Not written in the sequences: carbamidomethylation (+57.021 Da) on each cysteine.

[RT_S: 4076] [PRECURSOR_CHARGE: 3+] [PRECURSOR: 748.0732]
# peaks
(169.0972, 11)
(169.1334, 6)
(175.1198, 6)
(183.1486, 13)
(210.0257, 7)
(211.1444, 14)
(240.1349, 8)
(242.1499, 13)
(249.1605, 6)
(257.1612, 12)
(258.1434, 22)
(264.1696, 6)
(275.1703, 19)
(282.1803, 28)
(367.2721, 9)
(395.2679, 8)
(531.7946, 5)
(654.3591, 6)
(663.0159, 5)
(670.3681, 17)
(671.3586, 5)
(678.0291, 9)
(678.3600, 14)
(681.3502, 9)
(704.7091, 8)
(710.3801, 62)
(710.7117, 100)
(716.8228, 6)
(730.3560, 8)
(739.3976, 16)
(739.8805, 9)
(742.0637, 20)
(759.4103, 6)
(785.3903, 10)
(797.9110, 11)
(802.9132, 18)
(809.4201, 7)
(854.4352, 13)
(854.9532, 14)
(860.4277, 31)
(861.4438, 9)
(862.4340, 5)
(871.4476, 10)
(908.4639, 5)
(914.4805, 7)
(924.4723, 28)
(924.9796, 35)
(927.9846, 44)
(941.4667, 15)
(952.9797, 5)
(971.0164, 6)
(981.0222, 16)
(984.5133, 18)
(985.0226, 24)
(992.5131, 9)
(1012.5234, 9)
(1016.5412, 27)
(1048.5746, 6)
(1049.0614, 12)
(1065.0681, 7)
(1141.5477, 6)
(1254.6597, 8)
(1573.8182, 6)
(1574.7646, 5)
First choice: LPALKDSPTQEREELFIQK
P(correct): 99%
Mods: none
Formula: C100H164N26O32
Calculated monoisotopic mass: 2241.2005 Da
Fragment assignments:
- 183.1486: a(2)
- 211.1444: b(2)
- 257.1612: y(2)-H2O
- 258.1434: y(2)-NH3
- 264.1696: b(3)-H2O
- 275.1703: y(2)
- 282.1803: b(3)
- 367.2721: a(4)
- 395.2679: b(4)
- 531.7946: y(8)++
- 678.0291: y(17)+++
- 678.3600: y(17)+++ iso1
- 710.3801: y(18)+++
- 710.7117: y(18)+++ iso1
- 742.0637: parent-H2O+++
- 759.4103: y(12)++
- 797.9110: b(14)++
- 802.9132: y(13)++
- 854.4352: b(15)++
- 860.4277: y(14)++
- 924.4723: y(15)++
- 924.9796: y(15)++ iso1
- 927.9846: b(16)++
- 981.0222: y(16)++
- 984.5133: b(17)++
- 985.0226: b(17)++ iso1
- 1016.5412: y(17)++
- 1048.5746: b(18)++
- 1065.0681: y(18)++

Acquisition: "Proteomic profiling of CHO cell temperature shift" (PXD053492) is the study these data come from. Sample source (organism): Cricetulus griseus. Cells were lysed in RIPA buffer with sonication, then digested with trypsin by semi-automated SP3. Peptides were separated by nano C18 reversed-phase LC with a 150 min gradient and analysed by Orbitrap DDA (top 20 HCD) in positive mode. Experimental condition: strain: CHO-K1 (monoclonal antibody producing); material: cells; medium: SFM-II; treatment: 37 °C (no shift). Proteolysis: trypsin. The instrument was Orbitrap Eclipse, and the fragmentation method was HCD.